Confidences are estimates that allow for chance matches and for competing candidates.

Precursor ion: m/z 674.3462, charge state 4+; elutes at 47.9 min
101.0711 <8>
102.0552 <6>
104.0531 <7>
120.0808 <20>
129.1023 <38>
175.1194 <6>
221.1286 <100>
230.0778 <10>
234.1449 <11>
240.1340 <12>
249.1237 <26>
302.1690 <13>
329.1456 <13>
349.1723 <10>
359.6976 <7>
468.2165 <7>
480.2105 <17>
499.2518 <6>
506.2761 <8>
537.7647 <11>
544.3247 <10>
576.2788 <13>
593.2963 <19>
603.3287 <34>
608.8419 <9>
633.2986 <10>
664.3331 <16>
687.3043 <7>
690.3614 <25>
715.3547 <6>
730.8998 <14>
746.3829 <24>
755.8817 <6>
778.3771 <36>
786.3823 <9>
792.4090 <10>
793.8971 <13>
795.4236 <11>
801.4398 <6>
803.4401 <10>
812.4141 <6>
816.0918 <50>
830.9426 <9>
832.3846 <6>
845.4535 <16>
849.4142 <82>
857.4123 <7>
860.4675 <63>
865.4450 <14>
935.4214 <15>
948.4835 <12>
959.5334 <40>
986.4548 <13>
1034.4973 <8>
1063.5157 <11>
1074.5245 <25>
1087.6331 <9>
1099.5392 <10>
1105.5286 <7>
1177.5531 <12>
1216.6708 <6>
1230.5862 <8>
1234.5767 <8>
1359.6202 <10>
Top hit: TFAQTRDDVAELMEKVGLSPSLMR, 0.99
Backbone bonds with an ion: 15 of 23
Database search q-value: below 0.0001
Source protein: ABC transporter related (Amuc_0672, B2UPX4)
Position in protein: 126-149
Protein's organism: Akkermansia muciniphila
Neutral mass: 2693.356 Da
Stretches of unproven order: T1-F2, Q4-D8, L12-M13, S21-M23
Peaks accounted for: 175.1194 (y1), 506.2761 (y4), 603.3287 (y5), 302.1690 (y5++), 690.3614 (y6), 803.4401 (y7), 860.4675 (y8), 959.5334 (y9), 1087.6331 (y10), 544.3247 (y10++), 1216.6708 (y11), 608.8419 (y11++), 730.8998 (y13++), 795.4236 (y14++), 830.9426 (y15++), 792.4090 (y21+++), 816.0918 (y22+++), 249.1237 (b2), 935.4214 (b8), 468.2165 (b8++), 1034.4973 (b9), 1105.5286 (b10), 1234.5767 (b11), 221.1286 (a2), 101.0711 (immonium Q), 102.0552 (immonium E), 104.0531 (immonium M), 120.0808 (immonium F)
Probably mixed in: GDKFQGLVNDVANALMDSK, charge 3, m/z 674.67; its peaks: 234.1449 (y2), 349.1723 (y3), 480.2105 (y4), 576.2788 (b5), 593.2963 (y5), 633.2986 (b6), 664.3331 (y6), 746.3829 (b7), 778.3771 (y7), 845.4535 (b8), 849.4142 (y8), 948.4835 (y9), 1063.5157 (y10), 1074.5245 (b10), 1177.5531 (y11)

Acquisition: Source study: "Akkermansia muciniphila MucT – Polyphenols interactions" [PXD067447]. The sample under study is from Akkermansia muciniphila ATCC BAA-835. Sample conditions: strain: MucT (ATCC BAA-835); material: cells; medium: basal medium; treatment: vehicle control; time: 12 h. Proteolysis: trypsin. Instrument = Orbitrap Exploris 480; fragmentation = HCD.